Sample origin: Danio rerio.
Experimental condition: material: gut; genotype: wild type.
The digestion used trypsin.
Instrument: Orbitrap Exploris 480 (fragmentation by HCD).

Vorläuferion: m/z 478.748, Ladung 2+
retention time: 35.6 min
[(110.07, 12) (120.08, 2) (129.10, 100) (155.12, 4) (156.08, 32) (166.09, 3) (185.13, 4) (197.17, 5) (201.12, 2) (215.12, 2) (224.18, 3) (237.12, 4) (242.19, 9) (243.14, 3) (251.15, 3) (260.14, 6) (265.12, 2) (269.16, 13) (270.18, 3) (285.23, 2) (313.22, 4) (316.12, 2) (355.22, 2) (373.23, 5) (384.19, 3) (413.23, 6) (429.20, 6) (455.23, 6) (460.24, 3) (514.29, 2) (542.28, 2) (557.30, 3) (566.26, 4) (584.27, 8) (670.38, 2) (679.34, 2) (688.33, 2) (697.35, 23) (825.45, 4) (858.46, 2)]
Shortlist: {"MKLEADLH": "confident, 99%"}
Modifications: none | Chemical formula: C41H69N11O13S | Calculated mass: 955.4797 Da | Explained intensity: 49% | Cleavages seen: 7 of 7 | Organism: Danio rerio | Neutral mass: 955.481 Da | Specificity: one end was not made by the enzyme | Order not shown by the fragments: none
Identified fragments:
110.07,immonium H
156.08,y(1)+
242.19,int KL
251.15,y(2)-H2O+
260.14,b(2)+
269.16,y(2)+
316.12,int EAD
355.22,b(3)-H2O+
373.23,b(3)+
384.19,y(3)+
413.23,y(7)++
429.20,int LEAD
455.23,y(4)+
566.26,y(5)-H2O+
584.27,y(5)+
679.34,y(6)-H2O+
688.33,b(6)+
697.35,y(6)+
825.45,y(7)+